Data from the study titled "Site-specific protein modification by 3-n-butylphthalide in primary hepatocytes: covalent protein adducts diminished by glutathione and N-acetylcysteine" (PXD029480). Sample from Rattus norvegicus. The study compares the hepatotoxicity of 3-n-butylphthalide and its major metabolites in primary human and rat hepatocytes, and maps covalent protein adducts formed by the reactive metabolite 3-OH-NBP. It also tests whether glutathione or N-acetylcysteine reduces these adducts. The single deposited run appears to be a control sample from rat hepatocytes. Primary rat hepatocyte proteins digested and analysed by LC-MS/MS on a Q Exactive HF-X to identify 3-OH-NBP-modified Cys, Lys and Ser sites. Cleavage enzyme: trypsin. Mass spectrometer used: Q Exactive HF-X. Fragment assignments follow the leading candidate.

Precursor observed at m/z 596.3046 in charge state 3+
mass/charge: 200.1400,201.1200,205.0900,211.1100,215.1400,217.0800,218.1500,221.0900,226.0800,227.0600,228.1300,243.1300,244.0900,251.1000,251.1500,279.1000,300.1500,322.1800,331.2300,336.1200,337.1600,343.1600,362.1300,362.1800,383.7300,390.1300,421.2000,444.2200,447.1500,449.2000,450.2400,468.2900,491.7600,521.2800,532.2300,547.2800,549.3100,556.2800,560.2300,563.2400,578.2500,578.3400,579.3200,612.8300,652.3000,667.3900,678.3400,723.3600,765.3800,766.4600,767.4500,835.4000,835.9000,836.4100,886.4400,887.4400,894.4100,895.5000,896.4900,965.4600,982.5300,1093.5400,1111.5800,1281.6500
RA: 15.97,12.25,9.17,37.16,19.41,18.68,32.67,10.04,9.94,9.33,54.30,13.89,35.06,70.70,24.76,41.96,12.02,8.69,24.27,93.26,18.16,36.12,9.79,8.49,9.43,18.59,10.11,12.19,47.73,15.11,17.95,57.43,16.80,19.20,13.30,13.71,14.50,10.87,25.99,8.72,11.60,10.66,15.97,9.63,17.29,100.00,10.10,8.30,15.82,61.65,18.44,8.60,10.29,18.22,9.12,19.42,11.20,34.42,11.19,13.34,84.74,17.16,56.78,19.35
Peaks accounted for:
m/z 200.1400: a2
m/z 201.1200: y2-NH3
m/z 211.1100: b2-NH3
m/z 217.0800: internal ES
m/z 218.1500: y2
m/z 221.0900: internal YG
m/z 228.1300: b2
m/z 244.0900: internal QD
m/z 251.1500: internal HL
m/z 331.2300: y3
m/z 336.1200: internal DYG
m/z 337.1600: internal AQH
m/z 343.1600: b3
m/z 383.7300: y7²⁺
m/z 449.2000: internal DYGL
m/z 468.2900: y4
m/z 491.7600: y9²⁺
m/z 547.2800: y10-H2O²⁺
m/z 556.2800: y10²⁺
m/z 563.2400: b5
m/z 579.3200: y5-NH3
m/z 612.8300: y11²⁺
m/z 667.3900: y6
m/z 766.4600: y7
m/z 835.4000: y15-H2O²⁺
m/z 835.9000: y15-NH3²⁺
m/z 895.5000: y8
m/z 982.5300: y9
m/z 1111.5800: y10
Plausible peptides:
1. VQDYGLESEVAQHLAK	99%
Formula: C78H123N21O27
Monoisotopic mass: 1785.8897 Da
Precursor mass error: +1.3 ppm
Matched intensity: 61%
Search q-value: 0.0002
Protein match: Glycerol-3-phosphate dehydrogenase, mitochondrial (Gpd2, P35571)
Location: 484-499
Precursor neutral mass: 1785.892 Da
Order taken from the database: V1-Q2, Y4-G5, A11-Q12, A15-K16